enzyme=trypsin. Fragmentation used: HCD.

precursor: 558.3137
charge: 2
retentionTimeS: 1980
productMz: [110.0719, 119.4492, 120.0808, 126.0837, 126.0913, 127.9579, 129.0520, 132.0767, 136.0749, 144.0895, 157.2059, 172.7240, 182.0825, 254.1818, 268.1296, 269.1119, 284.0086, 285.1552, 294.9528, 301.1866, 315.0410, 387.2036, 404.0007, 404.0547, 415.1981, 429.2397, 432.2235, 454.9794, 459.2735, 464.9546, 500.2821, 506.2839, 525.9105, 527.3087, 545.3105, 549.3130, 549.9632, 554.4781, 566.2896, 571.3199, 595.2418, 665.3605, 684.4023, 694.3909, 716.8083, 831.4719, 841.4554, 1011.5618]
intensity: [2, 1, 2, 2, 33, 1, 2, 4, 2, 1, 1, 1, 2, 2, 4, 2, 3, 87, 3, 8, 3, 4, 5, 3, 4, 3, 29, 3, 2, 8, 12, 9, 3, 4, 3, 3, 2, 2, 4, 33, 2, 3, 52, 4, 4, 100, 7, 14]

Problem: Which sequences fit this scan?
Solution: [Acetyl]-NKFIAAQGPK 95%

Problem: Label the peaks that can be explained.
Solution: y3 (301.1866), y5 (500.2821), y6 (571.3199), y7 (684.4023), y8 (831.4719), b2 (285.1552), b3 (432.2235), b4 (545.3105), b2-NH3 (268.1296), b3-NH3 (415.1981), precursor-H2O++ (549.3130), imm(F) (120.0808)

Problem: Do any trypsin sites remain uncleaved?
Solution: 1 (after K2).

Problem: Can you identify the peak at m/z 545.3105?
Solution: Ion: b4. m/z: 545.3105. Corresponds to the first 4 residues (NKFI), charge 1+.

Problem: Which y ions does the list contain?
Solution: y3, y5, y6, y7 and y8.